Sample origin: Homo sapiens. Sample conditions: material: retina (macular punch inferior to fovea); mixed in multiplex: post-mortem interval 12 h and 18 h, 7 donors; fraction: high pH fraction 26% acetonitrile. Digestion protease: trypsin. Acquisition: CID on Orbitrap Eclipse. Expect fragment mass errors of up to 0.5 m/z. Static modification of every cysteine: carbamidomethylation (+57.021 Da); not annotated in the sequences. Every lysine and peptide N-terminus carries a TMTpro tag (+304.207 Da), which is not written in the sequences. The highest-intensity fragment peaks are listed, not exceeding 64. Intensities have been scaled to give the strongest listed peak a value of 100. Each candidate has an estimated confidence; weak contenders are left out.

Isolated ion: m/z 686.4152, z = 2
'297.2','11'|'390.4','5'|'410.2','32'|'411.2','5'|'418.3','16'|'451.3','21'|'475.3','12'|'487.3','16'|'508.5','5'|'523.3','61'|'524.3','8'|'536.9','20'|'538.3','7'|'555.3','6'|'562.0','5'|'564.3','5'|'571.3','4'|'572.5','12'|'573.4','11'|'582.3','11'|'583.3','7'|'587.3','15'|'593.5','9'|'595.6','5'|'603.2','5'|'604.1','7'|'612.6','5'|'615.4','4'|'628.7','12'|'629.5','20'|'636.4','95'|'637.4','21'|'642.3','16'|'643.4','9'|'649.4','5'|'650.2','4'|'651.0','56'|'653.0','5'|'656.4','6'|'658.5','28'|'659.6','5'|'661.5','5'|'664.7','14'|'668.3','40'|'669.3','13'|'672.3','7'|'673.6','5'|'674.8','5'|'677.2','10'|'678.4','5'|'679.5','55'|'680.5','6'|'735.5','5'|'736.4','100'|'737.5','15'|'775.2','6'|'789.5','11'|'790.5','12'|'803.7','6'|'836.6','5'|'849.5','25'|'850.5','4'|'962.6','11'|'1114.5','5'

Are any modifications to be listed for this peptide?
No reportable modification.

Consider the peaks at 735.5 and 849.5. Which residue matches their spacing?
The difference is 114.0, which corresponds to asparagine (N), residue mass 114.0.

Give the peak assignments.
{"451.3": "y1", "523.3": "b2", "524.3": "b2 13C", "636.4": "y3", "735.5": "y4", "736.4": "b4", "737.5": "b4 13C", "849.5": "y5", "850.5": "b5"}

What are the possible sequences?
AFNVNAK
ID confidence: fairly high, 95%

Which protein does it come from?
Zinc finger protein 23 (ZNF23, P17027), residues 316 to 322.